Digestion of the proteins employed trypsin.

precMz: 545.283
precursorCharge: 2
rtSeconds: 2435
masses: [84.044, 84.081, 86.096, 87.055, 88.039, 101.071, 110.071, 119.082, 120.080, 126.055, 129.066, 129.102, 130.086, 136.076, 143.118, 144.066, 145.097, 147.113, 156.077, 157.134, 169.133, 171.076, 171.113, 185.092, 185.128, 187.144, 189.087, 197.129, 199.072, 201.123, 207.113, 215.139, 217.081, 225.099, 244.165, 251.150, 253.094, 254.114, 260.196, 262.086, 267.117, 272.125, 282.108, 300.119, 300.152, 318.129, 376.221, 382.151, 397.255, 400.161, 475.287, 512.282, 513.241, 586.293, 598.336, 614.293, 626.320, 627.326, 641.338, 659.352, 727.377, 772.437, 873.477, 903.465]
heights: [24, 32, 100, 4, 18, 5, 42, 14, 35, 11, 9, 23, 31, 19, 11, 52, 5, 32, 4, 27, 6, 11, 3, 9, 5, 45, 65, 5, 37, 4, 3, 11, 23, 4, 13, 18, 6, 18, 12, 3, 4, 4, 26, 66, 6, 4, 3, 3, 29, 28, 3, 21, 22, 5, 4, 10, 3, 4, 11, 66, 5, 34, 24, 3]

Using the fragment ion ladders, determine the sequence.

Converting the precursor at m/z 545.283 (2+) to neutral mass gives 1088.551 Da.

Take water plus a proton (19.018) as the start and read the y series from the C-terminus:
y1 147.113: +128.095 = K
y2 260.196: +113.083 = L/I
y3 397.255: +137.059 = H
y4 512.282: +115.027 = D
y5 659.352: +147.070 = F
y6 772.437: +113.085 = L/I
y7 873.477: +101.040 = T
Delta (MH+ - last y): 216.08 = a gap (could be D + T, or E + S, in either order)

b series, reading in from the N-terminus, initial value a proton (1.007):
b2 217.081: +216.074 = a gap (could be D + T, or E + S, in either order)
b3 318.129: +101.048 = T

Together the steps give [216.074 Da]TLFDHLK, with each open stretch written as its mass. L is written for L/I.

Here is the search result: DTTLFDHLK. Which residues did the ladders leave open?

216.074: DT, 216.075 by calculation
The whole peptide comes to 1088.550 Da, against 1088.551 measured.

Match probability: 99%
What each peak is:
y1 147.113
y2 260.196
y3 397.255
y4 512.282
y5 659.352
y6 772.437
y7 873.477
b2 217.081
b3 318.129
y1-H2O 129.102
y1-NH3 130.086
y5-H2O 641.338
b2-H2O 199.072
b3-H2O 300.119
a1 88.039
a2 189.087
TL-CO internal 187.144
TL-H2O internal 197.129
TL internal 215.139
DH-CO internal 225.099
HL internal 251.150
DH internal 253.094
FDH internal 400.161
imm(K-NH3) 84.081
imm(L/I) 86.096
imm(H) 110.071
imm(F) 120.080